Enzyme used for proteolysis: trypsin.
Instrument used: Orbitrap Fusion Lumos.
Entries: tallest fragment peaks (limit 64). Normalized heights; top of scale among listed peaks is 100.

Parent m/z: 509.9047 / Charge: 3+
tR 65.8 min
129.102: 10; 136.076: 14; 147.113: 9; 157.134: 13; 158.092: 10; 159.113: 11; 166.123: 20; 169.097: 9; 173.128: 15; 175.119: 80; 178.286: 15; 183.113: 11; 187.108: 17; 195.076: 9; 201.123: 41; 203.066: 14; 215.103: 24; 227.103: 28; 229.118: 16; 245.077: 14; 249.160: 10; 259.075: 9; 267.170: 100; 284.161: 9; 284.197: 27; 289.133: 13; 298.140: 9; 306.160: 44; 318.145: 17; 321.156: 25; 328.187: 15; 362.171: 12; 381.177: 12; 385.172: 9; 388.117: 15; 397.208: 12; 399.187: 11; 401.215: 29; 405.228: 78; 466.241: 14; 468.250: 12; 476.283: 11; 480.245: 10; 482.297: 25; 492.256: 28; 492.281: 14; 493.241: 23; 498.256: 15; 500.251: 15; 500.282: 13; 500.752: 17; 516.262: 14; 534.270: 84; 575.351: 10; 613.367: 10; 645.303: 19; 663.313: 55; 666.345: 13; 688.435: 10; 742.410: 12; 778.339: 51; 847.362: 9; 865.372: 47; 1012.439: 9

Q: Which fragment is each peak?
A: [(175.119, "y(1)"), (306.160, "y(2)"), (405.228, "y(3)"), (534.270, "y(4)"), (663.313, "y(5)"), (778.339, "y(6)"), (865.372, "y(7)"), (1012.439, "y(8)"), (215.103, "b(2)"), (328.187, "b(3)"), (516.262, "b(5)"), (158.092, "y(1)-NH3"), (289.133, "y(2)-NH3"), (645.303, "y(5)-H2O"), (847.362, "y(7)-H2O"), (397.208, "b(4)-H2O"), (498.256, "b(5)-H2O"), (187.108, "a(2)"), (173.128, "int LS-CO"), (183.113, "int LS-H2O"), (201.123, "int LS"), (203.066, "int SD"), (229.118, "int DL"), (245.077, "int DE")]

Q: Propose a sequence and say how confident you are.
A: VDLSTFSDEEVMR (confident, 99%)

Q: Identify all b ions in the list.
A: b2, b3 and b5.

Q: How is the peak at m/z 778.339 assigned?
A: You are looking at y(6) at m/z 778.339, which corresponds to the last 6 residues (DEEVMR), charge 1+.

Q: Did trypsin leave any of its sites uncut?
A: None present.